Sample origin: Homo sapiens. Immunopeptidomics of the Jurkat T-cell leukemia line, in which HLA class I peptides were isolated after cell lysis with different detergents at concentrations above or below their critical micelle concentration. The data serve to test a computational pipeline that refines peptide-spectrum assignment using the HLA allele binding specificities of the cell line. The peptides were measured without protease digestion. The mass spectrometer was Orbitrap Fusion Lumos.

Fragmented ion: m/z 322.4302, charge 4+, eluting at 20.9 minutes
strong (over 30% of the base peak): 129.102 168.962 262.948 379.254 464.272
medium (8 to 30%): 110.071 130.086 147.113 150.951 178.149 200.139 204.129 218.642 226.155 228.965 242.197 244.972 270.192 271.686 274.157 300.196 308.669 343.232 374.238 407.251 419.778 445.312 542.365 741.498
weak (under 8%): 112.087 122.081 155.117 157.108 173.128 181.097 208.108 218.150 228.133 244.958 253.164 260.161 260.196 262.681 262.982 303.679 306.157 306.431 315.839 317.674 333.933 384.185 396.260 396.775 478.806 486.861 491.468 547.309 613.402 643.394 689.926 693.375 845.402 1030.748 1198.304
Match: RLHGM(ox)SSKNIK (confident, 99%)
Mods: oxidation on M5 | Chemical formula: C53H95N19O16S | Explained intensity: 47% | Bond coverage: 7 of 10 | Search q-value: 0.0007 | Protein: G patch domain-containing protein 2 (GPATCH2, Q9NW75) | Location: 347-357 | Organism: Homo sapiens | Neutral mass: 1285.692 Da | Residues whose order the peaks leave open: R1-L2, S6-K8
Fragment assignments: 110.071 immonium H, 112.087 immonium R-NH3, 129.102 y1-H2O, 130.086 y1-NH3, 147.113 y1, 204.129 b3^2+, 242.197 a2, 253.164 b2-NH3, 260.196 y2, 270.192 b2, 306.157 b5^2+, 306.431 prec-CH4SO^4+, 374.238 y3, 379.254 a3, 384.185 b7-H2O^2+, 407.251 b3, 464.272 b4, 547.309 b5-CH4SO